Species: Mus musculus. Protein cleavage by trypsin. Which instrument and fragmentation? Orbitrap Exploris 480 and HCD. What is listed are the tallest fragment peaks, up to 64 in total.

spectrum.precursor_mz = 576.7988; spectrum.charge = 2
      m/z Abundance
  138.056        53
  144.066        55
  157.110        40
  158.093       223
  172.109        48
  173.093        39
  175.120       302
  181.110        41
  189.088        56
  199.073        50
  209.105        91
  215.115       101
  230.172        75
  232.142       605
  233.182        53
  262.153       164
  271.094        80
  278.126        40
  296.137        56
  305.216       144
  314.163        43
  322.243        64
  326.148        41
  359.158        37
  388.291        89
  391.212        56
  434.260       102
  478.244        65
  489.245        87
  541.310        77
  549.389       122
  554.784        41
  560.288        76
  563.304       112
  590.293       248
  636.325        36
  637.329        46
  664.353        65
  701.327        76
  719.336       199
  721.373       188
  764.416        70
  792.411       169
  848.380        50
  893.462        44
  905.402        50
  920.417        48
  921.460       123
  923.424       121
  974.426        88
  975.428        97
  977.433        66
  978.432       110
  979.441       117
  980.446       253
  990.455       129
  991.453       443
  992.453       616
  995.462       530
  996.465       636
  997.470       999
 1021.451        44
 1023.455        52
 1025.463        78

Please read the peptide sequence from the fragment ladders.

In neutral form, the 2+ precursor at m/z 576.7988 has a mass of 1151.583 Da.

Take water plus a proton (19.018) as the start and read the y series from the C-terminus:
y1 175.120: +156.102 = R
y2 232.142: +57.022 = G
y ion 489.245: +257.103 = possibly A + W, or E + Q
y ion 590.293: +101.048 = T
y ion 719.336: +129.043 = E
The last y ion falls 433.25 short of MH+, which corresponds to E with the terminal +304.21

The b ladder begins at 1.007 (a proton) and is read from the N-terminus:
b1 434.260: +433.253 = E with the terminal +304.21
b2 563.304: +129.044 = E
b3 664.353: +101.049 = T
b4 721.373: +57.020 = G
b5 792.411: +71.038 = A
b6 921.460: +129.049 = E
Gap from the last b ion to MH+ - H2O: 213.12 = possibly G + R, or N + V

It matches [TMTpro]-EETGAEGR, which is 1151.574 Da by calculation.

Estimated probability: 99%
Matched peaks: [(157.11, "y1-H2O"), (158.09, "y1-NH3"), (175.12, "y1"), (215.12, "y2-NH3"), (232.14, "y2"), (305.22, "whole tag"), (359.16, "internal ETGA"), (434.26, "b1"), (489.25, "y5"), (563.30, "b2"), (590.29, "y6"), (664.35, "b3"), (701.33, "y7-H2O"), (719.34, "y7"), (721.37, "b4"), (764.42, "a5"), (792.41, "b5"), (893.46, "a6"), (921.46, "b6")]